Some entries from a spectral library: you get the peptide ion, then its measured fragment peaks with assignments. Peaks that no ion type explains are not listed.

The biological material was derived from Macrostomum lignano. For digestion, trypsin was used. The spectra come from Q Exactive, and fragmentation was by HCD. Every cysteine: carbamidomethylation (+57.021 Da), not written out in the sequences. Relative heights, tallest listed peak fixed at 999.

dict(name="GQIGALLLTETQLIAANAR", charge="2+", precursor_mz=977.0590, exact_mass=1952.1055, mzs=[101.0715,169.0608,175.1193,186.0875,246.1559,299.1713,360.1979,409.2160,410.2024,431.2369,502.2735,523.2870,540.3145,615.3592,636.3661,653.3966,728.4460,856.4984,957.5486,1086.5880,1187.6385,1300.7222,1413.8086], intensities=[783,358,741,934,179,405,239,678,284,335,793,279,375,387,178,231,219,190,476,455,999,809,404], ion=["Q immonium","b(2)-NH3","y(1)","b(2)","y(2)","b(3)","y(3)","b(5)-H2O","b(5)-NH3","y(4)","y(5)","b(6)-NH3","b(6)","y(6)","b(7)-NH3","b(7)","y(7)","y(8)","y(9)","y(10)","y(11)","y(12)","y(13)"])
P(correct): 99%

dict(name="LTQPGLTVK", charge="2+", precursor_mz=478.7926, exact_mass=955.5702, mzs=[101.0715,129.1024,130.0864,147.1128,187.1442,197.1286,215.1393,246.1814,268.1658,307.6967,325.1870,347.2291,362.7213,369.2133,468.2818,517.3351,596.3801,614.3878,724.4358,725.4204,742.4474,843.4938], intensities=[559,338,155,283,390,357,202,94,147,50,120,228,281,141,98,157,75,999,120,265,43,79], ion=["Q immonium","y(1)-H2O","y(1)-NH3","y(1)","a(2)","b(2)-H2O","b(2)","y(2)","internal-PGL","y(6) 2+","b(3)-H2O","y(3)","y(7)-H2O 2+","internal-PGLT","internal-PGLTV","y(5)","y(6)-H2O","y(6)","y(7)-H2O","y(7)-NH3","y(7)","y(8)"])
P(correct): 99%

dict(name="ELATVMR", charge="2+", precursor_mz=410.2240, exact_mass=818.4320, mzs=[102.0555,104.0534,112.0874,158.0922,175.1191,215.1392,225.1235,243.1340,280.1540,289.1330,296.1595,306.1595,388.1981,397.2077,405.2281,506.2759,559.3024,577.3129,690.3969], intensities=[185,75,59,110,680,869,141,122,55,215,52,510,45,83,576,673,193,999,63], ion=["a(1)","M immonium","R-NH3 immonium","y(1)-NH3","y(1)","a(2)","b(2)-H2O","b(2)","y(5)-H2O 2+","y(2)-NH3","b(3)-H2O","y(2)","y(3)-NH3","b(4)-H2O","y(3)","y(4)","y(5)-H2O","y(5)","y(6)"])
P(correct): 99%

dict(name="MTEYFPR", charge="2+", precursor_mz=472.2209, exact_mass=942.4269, mzs=[102.0555,104.0534,120.0812,136.0759,157.1081,158.0923,175.1193,205.1010,215.0853,233.0957,255.1454,272.1722,283.1433,344.1280,394.1599,419.2412,582.3027,693.3345,711.3474,812.3945], intensities=[99,486,999,446,60,92,461,356,279,86,597,561,82,75,58,200,468,95,353,295], ion=["E immonium","M immonium","F immonium","Y immonium","y(1)-H2O","y(1)-NH3","y(1)","a(2)","b(2)-H2O","b(2)","y(2)-NH3","y(2)","y(4)-NH3 2+","b(3)-H2O","internal-TEY","y(3)","y(4)","y(5)-H2O","y(5)","y(6)"])
P(correct): 99%

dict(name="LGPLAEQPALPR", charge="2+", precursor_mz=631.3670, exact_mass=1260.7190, mzs=[101.0712,102.0552,112.0874,143.1180,157.1083,171.1127,175.1184,240.1705,255.1445,268.1663,272.1727,282.1816,339.2013,411.2232,424.2909,452.2851,536.3174,539.2828,546.3144,553.3472,664.3781,681.4067,810.4482,881.4844,994.5696], intensities=[110,187,91,313,105,387,193,115,252,518,469,312,211,128,159,93,83,129,127,999,128,443,638,908,282], ion=["Q immonium","E immonium","R-NH3 immonium","a(2)","y(1)-H2O","b(2)","y(1)","a(3)","y(2)-NH3","b(3)","y(2)","internal-PLA","internal-GPLA","internal-PLAE","a(5)","b(5)","y(5)-NH3","internal-PLAEQ","y(10) 2+","y(5)","y(6)-NH3","y(6)","y(7)","y(8)","y(9)"])
P(correct): 99%

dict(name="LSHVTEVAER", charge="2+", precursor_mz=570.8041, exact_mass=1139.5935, mzs=[102.0554,110.0718,112.0871,158.0919,171.1129,175.1192,197.1033,207.0875,209.1403,225.0982,237.1348,302.1621,320.1718,324.1656,338.1826,358.1728,375.1974,461.7387,470.7462,474.2686,514.2613,603.3074,667.3427,704.3576,803.4276,940.4796], intensities=[39,999,55,41,32,376,46,42,341,229,282,80,235,129,451,39,64,63,299,186,92,100,37,759,500,51], ion=["E immonium","H immonium","R-NH3 immonium","y(1)-NH3","internal-VA","y(1)","internal-SH-CO","internal-SH-H2O","internal-HV-CO","internal-SH","internal-HV","y(5) 2+","b(3)-H2O","internal-SHV","b(3)","y(3)-NH3","y(3)","y(8)-H2O 2+","y(8) 2+","y(4)","y(9) 2+","y(5)","b(6)","y(6)","y(7)","y(8)"])
P(correct): 99%